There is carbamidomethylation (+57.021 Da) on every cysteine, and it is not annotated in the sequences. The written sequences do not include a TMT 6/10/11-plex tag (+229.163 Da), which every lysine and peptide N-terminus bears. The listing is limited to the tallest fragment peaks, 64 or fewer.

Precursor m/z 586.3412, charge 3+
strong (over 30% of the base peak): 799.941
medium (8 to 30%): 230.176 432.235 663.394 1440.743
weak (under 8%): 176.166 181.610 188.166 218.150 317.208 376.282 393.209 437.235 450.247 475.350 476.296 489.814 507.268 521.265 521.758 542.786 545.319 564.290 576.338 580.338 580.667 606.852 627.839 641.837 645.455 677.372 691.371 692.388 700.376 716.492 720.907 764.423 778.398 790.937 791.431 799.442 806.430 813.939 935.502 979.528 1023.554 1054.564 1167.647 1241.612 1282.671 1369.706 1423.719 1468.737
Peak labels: -
Putative IDs: unknown

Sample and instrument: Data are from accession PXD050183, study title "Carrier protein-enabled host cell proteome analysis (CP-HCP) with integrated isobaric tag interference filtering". Origin (species): Escherichia coli. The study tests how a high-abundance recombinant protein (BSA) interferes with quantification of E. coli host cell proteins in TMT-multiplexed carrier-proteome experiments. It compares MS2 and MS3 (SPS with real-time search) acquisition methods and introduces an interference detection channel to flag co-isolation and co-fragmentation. The sample: strain: DH5-alpha; material: cell lysate digest; medium: LB broth. Proteins were subjected to digestion with trypsin. Recorded with HCD fragmentation (instrument: Orbitrap Fusion).